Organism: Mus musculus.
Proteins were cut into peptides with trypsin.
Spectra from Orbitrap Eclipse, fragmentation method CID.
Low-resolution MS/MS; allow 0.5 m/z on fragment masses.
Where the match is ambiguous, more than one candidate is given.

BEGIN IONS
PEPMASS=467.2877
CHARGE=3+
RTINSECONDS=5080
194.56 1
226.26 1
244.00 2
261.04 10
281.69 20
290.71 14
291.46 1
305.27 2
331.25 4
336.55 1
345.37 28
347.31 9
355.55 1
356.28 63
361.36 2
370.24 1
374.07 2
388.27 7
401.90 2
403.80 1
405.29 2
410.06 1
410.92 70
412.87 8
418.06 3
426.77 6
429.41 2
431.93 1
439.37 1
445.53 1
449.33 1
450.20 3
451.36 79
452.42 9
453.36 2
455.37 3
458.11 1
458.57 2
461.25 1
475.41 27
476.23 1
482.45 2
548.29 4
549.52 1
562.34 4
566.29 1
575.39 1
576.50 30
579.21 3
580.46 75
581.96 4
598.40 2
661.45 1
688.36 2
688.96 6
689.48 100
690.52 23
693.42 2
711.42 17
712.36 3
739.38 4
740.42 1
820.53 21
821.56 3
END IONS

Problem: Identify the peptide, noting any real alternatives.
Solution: (tmtpro)-LSAIMEK(tmtpro)
Posterior probability: 95%

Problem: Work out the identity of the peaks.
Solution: 290.71 -> y2^2+, 345.37 -> b4^2+, 356.28 -> y3^2+, 410.92 -> b5^2+, 412.87 -> y4^2+, 451.36 -> y1, 452.42 -> y1 isotope, 475.41 -> b6^2+, 562.34 -> y2-H2O, 576.50 -> b3, 580.46 -> y2, 689.48 -> b4, 690.52 -> b4 isotope, 693.42 -> y3-H2O, 711.42 -> y3, 712.36 -> y3 isotope, 820.53 -> b5, 821.56 -> b5 isotope